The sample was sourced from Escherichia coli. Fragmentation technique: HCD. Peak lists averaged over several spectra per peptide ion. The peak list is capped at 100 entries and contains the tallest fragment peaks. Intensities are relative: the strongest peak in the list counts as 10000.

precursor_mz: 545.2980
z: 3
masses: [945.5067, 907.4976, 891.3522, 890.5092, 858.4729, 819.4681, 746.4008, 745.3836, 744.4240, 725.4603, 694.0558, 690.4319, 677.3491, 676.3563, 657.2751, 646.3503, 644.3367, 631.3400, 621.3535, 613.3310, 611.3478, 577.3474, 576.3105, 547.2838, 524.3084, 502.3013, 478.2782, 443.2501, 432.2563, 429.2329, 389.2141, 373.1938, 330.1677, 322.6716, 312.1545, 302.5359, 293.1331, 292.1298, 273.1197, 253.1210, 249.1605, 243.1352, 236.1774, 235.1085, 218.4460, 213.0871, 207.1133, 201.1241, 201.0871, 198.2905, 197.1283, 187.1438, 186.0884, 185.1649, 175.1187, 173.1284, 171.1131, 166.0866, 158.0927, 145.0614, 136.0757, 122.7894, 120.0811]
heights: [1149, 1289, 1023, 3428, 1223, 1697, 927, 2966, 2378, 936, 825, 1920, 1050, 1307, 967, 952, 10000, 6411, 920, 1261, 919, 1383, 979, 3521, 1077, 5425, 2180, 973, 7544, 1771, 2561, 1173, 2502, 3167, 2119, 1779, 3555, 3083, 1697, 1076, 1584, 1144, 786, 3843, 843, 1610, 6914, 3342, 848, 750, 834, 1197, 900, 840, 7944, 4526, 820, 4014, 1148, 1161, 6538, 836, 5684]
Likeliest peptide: IDTLVFSITPDASVR 0.99
Calculated monoisotopic mass: 1632.8723 Da; Matched intensity: 38%; Bond coverage: 9 of 14; From protein: Dipeptide-binding protein (dppA, P23847); Organism: Escherichia coli; Stretches of unproven order: I1-T3, V5-F6, A12-V14
Ion assignments: 644.3367 (y6); 175.1187 (y1); 432.2563 (y4); 120.0811 (imm. F); 547.2838 (y5); 201.1241 (a2); 322.6716 (y6^2+); 745.3836 (y7); 330.1677 (b3); 312.1545 (b3-H2O); 429.2329 (int. DTLV); 858.4729 (y8); 373.1938 (y7^2+); 945.5067 (y9); 158.0927 (y1-NH3); 524.3084 (b5-H2O); 443.2501 (b4)